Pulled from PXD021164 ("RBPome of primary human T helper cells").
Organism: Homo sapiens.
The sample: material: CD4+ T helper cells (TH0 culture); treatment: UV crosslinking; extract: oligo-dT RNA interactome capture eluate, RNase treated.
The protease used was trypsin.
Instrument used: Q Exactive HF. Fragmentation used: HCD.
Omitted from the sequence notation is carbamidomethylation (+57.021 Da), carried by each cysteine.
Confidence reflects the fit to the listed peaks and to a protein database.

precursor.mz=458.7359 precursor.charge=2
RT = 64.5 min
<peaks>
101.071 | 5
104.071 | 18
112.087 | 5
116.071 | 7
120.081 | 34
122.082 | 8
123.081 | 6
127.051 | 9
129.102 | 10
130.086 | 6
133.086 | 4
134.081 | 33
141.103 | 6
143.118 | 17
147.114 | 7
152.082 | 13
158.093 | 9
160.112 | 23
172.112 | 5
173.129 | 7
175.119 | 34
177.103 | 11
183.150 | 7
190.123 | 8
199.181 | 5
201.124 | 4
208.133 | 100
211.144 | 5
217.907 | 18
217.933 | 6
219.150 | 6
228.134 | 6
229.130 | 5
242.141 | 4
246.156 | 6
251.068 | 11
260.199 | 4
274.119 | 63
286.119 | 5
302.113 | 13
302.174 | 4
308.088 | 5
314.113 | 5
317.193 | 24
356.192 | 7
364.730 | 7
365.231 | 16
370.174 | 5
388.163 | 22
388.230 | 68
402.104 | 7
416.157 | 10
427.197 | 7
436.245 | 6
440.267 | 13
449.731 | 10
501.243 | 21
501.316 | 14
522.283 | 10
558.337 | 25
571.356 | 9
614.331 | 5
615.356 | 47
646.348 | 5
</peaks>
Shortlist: {"D[Dehydrated]GFGGLAAAR": "fairly high, 85%"}
Mass error: +1.1 ppm; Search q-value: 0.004; Species: Homo sapiens; Measured neutral mass: 915.457 Da
Annotated peaks:
<peaks>
101.071 | 5 "unknown"
104.071 | 18 "unknown"
112.087 | 5 "imm R-NH3"
116.071 | 7 "unknown"
120.081 | 34 "imm F"
122.082 | 8 "unknown"
123.081 | 6 "unknown"
127.051 | 9 "a2"
129.102 | 10 "unknown"
130.086 | 6 "unknown"
133.086 | 4 "unknown"
134.081 | 33 "unknown"
141.103 | 6 "unknown"
143.118 | 17 "unknown"
147.114 | 7 "unknown"
152.082 | 13 "unknown"
158.093 | 9 "y1-NH3"
160.112 | 23 "unknown"
172.112 | 5 "unknown"
173.129 | 7 "unknown"
175.119 | 34 "y1"
177.103 | 11 "unknown"
183.150 | 7 "unknown"
190.123 | 8 "unknown"
199.181 | 5 "unknown"
201.124 | 4 "unknown"
208.133 | 100 "unknown"
211.144 | 5 "unknown"
217.907 | 18 "unknown"
217.933 | 6 "unknown"
219.150 | 6 "unknown"
228.134 | 6 "int. GGL"
229.130 | 5 "y2-NH3"
242.141 | 4 "unknown"
246.156 | 6 "y2"
251.068 | 11 "unknown"
260.199 | 4 "unknown"
274.119 | 63 "a3"
286.119 | 5 "unknown"
302.113 | 13 "b3"
302.174 | 4 "unknown"
308.088 | 5 "unknown"
314.113 | 5 "unknown"
317.193 | 24 "y3"
356.192 | 7 "unknown"
364.730 | 7 "unknown"
365.231 | 16 "unknown"
370.174 | 5 "unknown"
388.163 | 22 "a5"
388.230 | 68 "y4"
402.104 | 7 "unknown"
416.157 | 10 "b5"
427.197 | 7 "unknown"
436.245 | 6 "unknown"
440.267 | 13 "unknown"
449.731 | 10 "prec-H2O^2"
501.243 | 21 "unknown"
501.316 | 14 "y5"
522.283 | 10 "unknown"
558.337 | 25 "y6"
571.356 | 9 "unknown"
614.331 | 5 "unknown"
615.356 | 47 "y7"
646.348 | 5 "unknown"
</peaks>